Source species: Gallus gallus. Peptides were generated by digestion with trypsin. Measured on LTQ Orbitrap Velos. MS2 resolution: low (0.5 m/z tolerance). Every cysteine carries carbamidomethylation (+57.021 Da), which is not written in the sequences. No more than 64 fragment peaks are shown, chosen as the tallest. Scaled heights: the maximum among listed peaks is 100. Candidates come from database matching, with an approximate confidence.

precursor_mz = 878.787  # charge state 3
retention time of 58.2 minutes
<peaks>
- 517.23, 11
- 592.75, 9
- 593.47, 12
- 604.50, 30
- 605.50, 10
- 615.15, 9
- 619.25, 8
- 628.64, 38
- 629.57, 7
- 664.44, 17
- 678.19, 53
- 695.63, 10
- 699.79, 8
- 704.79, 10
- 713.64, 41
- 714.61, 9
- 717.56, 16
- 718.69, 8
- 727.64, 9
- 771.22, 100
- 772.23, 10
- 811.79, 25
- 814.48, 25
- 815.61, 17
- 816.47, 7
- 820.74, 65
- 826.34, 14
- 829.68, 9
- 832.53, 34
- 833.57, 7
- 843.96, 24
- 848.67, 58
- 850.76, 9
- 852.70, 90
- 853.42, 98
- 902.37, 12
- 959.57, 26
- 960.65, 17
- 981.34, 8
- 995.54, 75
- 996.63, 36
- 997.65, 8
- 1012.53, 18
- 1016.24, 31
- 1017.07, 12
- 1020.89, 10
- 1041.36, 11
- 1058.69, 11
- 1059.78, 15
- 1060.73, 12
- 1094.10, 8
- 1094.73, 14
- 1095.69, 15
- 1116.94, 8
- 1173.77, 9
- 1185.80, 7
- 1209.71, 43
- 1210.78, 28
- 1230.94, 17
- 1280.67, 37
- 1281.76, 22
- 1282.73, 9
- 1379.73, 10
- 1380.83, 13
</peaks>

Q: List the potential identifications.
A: LQKRGTGGVDTAAVADVYDISNLDR 99%

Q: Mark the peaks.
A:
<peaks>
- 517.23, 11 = y4
- 592.75, 9 = ?
- 593.47, 12 = ?
- 604.50, 30 = y5
- 605.50, 10 = y5 isotope
- 615.15, 9 = ?
- 619.25, 8 = ?
- 628.64, 38 = b13²⁺
- 629.57, 7 = ?
- 664.44, 17 = ?
- 678.19, 53 = b14²⁺
- 695.63, 10 = ?
- 699.79, 8 = ?
- 704.79, 10 = ?
- 713.64, 41 = b15²⁺
- 714.61, 9 = ?
- 717.56, 16 = y6
- 718.69, 8 = y6 isotope
- 727.64, 9 = ?
- 771.22, 100 = b16²⁺
- 772.23, 10 = ?
- 811.79, 25 = ?
- 814.48, 25 = y7-H2O
- 815.61, 17 = y7-H2O isotope
- 816.47, 7 = ?
- 820.74, 65 = b17²⁺
- 826.34, 14 = ?
- 829.68, 9 = ?
- 832.53, 34 = y7
- 833.57, 7 = y7 isotope
- 843.96, 24 = ?
- 848.67, 58 = ?
- 850.76, 9 = ?
- 852.70, 90 = ?
- 853.42, 98 = ?
- 902.37, 12 = b18²⁺
- 959.57, 26 = b19²⁺
- 960.65, 17 = ?
- 981.34, 8 = ?
- 995.54, 75 = y8
- 996.63, 36 = y8 isotope
- 997.65, 8 = ?
- 1012.53, 18 = b10
- 1016.24, 31 = b20²⁺
- 1017.07, 12 = ?
- 1020.89, 10 = ?
- 1041.36, 11 = ?
- 1058.69, 11 = ?
- 1059.78, 15 = b21²⁺
- 1060.73, 12 = ?
- 1094.10, 8 = ?
- 1094.73, 14 = y9
- 1095.69, 15 = b11-H2O
- 1116.94, 8 = b22²⁺
- 1173.77, 9 = ?
- 1185.80, 7 = ?
- 1209.71, 43 = y10
- 1210.78, 28 = y10 isotope
- 1230.94, 17 = b24²⁺
- 1280.67, 37 = y11
- 1281.76, 22 = y11 isotope
- 1282.73, 9 = ?
- 1379.73, 10 = y12
- 1380.83, 13 = ?
</peaks>

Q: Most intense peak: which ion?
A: Peak at m/z 771.22, assigned b16²⁺: the first 16 residues (LQKRGTGGVDTAAVAD), charge 2+.

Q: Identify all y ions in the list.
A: y4, y5, y6, y7, y8, y9, y10, y11 and y12.

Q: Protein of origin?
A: Creatine kinase S-type, mitochondrial (CKMT2, P11009), residues 351 to 375.